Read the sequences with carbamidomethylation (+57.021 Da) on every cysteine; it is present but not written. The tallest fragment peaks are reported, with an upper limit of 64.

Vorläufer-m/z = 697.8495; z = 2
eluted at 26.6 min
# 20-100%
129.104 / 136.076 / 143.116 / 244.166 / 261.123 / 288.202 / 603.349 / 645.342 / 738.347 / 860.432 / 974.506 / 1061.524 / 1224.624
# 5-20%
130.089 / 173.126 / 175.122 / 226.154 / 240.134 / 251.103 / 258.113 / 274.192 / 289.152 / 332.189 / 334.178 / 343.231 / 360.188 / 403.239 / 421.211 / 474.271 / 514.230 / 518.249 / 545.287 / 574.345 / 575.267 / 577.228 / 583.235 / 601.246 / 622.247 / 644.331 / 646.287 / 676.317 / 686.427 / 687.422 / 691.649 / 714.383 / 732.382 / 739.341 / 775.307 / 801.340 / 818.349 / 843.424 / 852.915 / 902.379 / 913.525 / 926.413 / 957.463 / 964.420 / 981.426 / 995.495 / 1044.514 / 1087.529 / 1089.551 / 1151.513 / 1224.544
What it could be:
* AVYSNQEPYVPK - 99%
Modifications: none
Formula: C64H95N15O20
Bonds covered: 6 of 11
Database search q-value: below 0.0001
Observed mass: 1393.684 Da
Peak assignments: y1-NH3+ = 130.09, immonium Y = 136.08, a2+ = 143.12, y2-H2O+ = 226.15, y2+ = 244.17, b3+ = 334.18, y3+ = 343.23, b4+ = 421.21, y5+ = 603.35, b6-NH3+ = 646.29, y6-H2O+ = 714.38, y6+ = 732.38, y7-NH3+ = 843.42, y8-NH3+ = 957.46, y8+ = 974.51, y9-NH3+ = 1044.51, y9+ = 1061.52

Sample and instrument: Source species: Cyprinus carpio. Experimental condition: material: skin mucus; treatment: Ichthyophthirius multifiliis exposure by cohabitation; time: 1 day post-exposure; group: exposed 1 day. Digestion of the proteins employed trypsin. The instrument used was TripleTOF 5600.